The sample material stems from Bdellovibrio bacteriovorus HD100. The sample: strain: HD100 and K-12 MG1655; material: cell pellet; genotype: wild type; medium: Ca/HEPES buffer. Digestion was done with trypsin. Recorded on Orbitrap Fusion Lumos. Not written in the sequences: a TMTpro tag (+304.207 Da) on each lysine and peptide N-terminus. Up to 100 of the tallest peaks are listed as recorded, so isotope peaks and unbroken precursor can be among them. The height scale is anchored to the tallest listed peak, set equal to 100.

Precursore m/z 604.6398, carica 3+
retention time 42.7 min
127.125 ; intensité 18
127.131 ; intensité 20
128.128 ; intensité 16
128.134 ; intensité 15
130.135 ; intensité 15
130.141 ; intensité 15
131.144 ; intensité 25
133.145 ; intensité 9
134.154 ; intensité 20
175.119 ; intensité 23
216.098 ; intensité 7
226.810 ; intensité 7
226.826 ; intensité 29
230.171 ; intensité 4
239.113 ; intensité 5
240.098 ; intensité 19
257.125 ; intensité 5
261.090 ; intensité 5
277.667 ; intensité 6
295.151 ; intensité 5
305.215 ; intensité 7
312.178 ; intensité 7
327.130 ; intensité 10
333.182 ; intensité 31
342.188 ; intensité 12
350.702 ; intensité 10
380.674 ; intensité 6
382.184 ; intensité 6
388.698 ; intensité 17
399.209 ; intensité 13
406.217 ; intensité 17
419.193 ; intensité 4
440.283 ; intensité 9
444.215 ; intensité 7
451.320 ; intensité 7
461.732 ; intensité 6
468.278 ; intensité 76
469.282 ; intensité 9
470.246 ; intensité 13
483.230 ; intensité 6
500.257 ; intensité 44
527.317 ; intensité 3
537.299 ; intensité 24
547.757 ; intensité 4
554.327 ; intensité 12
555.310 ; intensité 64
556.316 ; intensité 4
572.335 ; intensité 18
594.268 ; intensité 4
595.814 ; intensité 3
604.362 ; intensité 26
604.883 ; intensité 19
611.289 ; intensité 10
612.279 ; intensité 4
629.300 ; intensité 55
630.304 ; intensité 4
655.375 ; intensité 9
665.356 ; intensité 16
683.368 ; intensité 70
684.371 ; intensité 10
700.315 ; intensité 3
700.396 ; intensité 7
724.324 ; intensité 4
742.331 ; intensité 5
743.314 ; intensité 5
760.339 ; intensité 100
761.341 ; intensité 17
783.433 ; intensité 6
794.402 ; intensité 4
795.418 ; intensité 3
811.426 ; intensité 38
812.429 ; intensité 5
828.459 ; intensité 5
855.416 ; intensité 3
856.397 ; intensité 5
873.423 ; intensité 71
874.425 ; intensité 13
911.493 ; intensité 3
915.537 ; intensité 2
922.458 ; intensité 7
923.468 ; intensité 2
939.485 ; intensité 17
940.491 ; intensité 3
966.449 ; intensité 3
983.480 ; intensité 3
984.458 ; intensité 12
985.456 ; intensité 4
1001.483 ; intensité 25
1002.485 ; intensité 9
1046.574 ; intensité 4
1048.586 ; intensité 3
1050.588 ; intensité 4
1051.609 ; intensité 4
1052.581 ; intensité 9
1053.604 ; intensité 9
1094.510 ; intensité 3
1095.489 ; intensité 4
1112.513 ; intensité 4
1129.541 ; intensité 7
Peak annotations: 175.119 is y_1, 312.178 is y_2, 399.209 is y_3, 500.257 is y_4, 629.300 is y_5, 760.339 is y_6, 380.674 is y_6(2+), 873.423 is y_7, 1001.483 is y_8, 1129.541 is y_9, 468.278 is b_1, 555.310 is b_2, 683.368 is b_3, 811.426 is b_4, 939.485 is b_5, 295.151 is y_2-NH3, 382.184 is y_3-NH3, 483.230 is y_4-NH3, 611.289 is y_5-H2O, 612.279 is y_5-NH3, 742.331 is y_6-H2O, 743.314 is y_6-NH3, 855.416 is y_7-H2O, 856.397 is y_7-NH3, 983.480 is y_8-H2O, 984.458 is y_8-NH3, 1112.513 is y_9-NH3, 537.299 is b_2-H2O, 665.356 is b_3-H2O, 794.402 is b_4-NH3, 922.458 is b_5-NH3, 440.283 is a_1, 527.317 is a_2, 655.375 is a_3, 783.433 is a_4, 911.493 is a_5, 216.098 is internal-SQ, 257.125 is internal-QQ, 261.090 is internal-ME, 305.215 is whole tag, 127.125 is tag reporter, 127.131 is tag reporter, 128.128 is tag reporter, 128.134 is tag reporter, 130.135 is tag reporter, 130.141 is tag reporter, 131.144 is tag reporter, 133.145 is tag reporter, 134.154 is tag reporter, 469.282 is b_1 M+1, 556.316 is b_2 M+1, 630.304 is y_5 M+1, 684.371 is b_3 M+1, 761.341 is y_6 M+1, 812.429 is b_4 M+1, 874.425 is y_7 M+1, 923.468 is b_5-NH3 M+1, 940.491 is b_5 M+1, 985.456 is y_8-NH3 M+1, 1002.485 is y_8 M+1
Peptide: YSQQQLMETSHR 99%
Monoisotopic mass: 1810.8957 Da
Share of listed intensity explained: 74%
Bond coverage: 11 of 11
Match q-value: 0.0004